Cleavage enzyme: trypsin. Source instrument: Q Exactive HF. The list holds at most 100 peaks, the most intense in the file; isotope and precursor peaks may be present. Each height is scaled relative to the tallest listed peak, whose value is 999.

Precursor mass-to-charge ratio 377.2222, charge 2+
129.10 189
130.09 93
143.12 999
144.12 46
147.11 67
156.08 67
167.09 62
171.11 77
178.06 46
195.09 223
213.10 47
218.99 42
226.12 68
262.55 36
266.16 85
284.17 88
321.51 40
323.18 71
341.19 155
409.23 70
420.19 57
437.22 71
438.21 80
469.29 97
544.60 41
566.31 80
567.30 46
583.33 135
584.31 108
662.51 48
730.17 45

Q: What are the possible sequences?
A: GLNKGHK (prob. 0.99)

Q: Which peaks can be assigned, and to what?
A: 147.11 -> y1, 284.17 -> y2, 341.19 -> y3, 469.29 -> y4, 583.33 -> y5, 171.11 -> b2, 129.10 -> y1-H2O, 130.09 -> y1-NH3, 266.16 -> y2-H2O, 323.18 -> y3-H2O, 566.31 -> y5-NH3, 143.12 -> a2, 167.09 -> internal GH-CO, 195.09 -> internal GH, 437.22 -> internal NKGH, 144.12 -> a2 iso1

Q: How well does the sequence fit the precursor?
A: The theoretical m/z is 377.2219, which gives an error of +0.7 ppm.

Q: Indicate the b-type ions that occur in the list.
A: b2.